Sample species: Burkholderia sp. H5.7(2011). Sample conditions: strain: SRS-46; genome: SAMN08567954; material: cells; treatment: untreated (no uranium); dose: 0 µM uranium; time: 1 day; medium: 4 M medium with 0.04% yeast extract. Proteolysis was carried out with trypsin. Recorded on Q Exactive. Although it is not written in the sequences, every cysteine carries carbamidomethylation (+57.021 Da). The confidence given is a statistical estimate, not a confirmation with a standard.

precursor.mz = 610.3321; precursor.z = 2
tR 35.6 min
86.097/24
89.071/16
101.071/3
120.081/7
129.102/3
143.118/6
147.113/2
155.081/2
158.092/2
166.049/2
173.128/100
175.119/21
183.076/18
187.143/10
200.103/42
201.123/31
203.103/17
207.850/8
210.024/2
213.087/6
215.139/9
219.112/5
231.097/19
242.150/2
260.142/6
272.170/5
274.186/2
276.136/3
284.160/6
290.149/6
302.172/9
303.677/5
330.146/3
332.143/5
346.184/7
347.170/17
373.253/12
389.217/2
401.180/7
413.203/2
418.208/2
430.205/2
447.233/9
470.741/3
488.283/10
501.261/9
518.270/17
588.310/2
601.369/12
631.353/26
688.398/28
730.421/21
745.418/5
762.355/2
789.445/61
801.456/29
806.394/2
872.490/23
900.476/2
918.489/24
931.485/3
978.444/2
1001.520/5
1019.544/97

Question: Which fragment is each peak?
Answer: y_1 +R = 175.119; y_2 +V = 274.186; y_3 +V = 373.253; y_4 +D = 488.283; y_5 +L = 601.369; y_6 +S = 688.398; y_7 +T = 789.445; y_8 +E = 918.489; y_9 +T = 1019.544; b_2 +SI = 201.123; b_3 +T = 302.172; y_1-17 = 158.092; y_8-18 = 900.476; y_9-18 = 1001.520; y_9-18^2 = 501.261; b_3-18 = 284.160; b_4-18 = 413.203; a_2 = 173.128; internal IT-28 = 187.143; internal TE-28 = 203.103; internal TE-18 = 213.087; internal IT = 215.139; internal TE = 231.097; internal TET = 332.143; L/I immonium = 86.097

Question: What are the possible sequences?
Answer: SITETSLDVVR
Posterior probability: 99%

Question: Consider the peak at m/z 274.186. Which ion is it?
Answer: The signal at m/z 274.186 corresponds to y_2, namely the last 2 residues (VR), charge 1+.

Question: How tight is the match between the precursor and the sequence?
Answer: The error is +3.3 ppm, given a calculated m/z of 610.3301.